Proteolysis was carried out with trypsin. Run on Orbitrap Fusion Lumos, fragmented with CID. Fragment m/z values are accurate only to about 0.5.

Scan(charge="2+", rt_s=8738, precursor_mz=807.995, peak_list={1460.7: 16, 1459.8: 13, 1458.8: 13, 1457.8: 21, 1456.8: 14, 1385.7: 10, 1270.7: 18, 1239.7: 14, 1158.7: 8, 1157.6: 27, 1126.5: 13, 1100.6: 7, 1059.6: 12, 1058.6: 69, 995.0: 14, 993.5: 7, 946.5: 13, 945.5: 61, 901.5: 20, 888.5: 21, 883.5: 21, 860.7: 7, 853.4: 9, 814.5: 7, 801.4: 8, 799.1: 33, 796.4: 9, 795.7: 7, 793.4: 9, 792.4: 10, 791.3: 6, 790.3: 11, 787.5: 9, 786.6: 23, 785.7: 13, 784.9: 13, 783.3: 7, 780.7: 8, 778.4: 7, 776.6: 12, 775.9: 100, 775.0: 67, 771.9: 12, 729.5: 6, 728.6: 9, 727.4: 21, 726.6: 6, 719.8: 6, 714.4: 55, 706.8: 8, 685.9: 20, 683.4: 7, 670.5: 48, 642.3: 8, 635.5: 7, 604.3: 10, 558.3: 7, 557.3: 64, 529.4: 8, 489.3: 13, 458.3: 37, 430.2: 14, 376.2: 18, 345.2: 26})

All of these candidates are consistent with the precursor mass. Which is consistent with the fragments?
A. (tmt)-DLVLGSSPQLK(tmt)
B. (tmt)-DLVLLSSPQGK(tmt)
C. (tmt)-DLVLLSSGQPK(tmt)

A, which is (tmt)-DLVLGSSPQLK(tmt).

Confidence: high
Matched peaks: 345.2 = b1 | 376.2 = y1 | 430.2 = a2 | 458.3 = b2 | 489.3 = y2 | 529.4 = a3 | 557.3 = b3 | 558.3 = b3 M+1 | 642.3 = a4 | 670.5 = b4 | 714.4 = y4 | 727.4 = b5 | 728.6 = b5 M+1 | 796.4 = b6-H2O | 799.1 = parent-H2O^2 | 801.4 = y5 | 814.5 = b6 | 883.5 = b7-H2O | 888.5 = y6 | 901.5 = b7 | 945.5 = y7 | 946.5 = y7 M+1 | 1058.6 = y8 | 1059.6 = y8 M+1 | 1126.5 = b9 | 1157.6 = y9 | 1158.7 = y9 M+1 | 1239.7 = b10 | 1270.7 = y10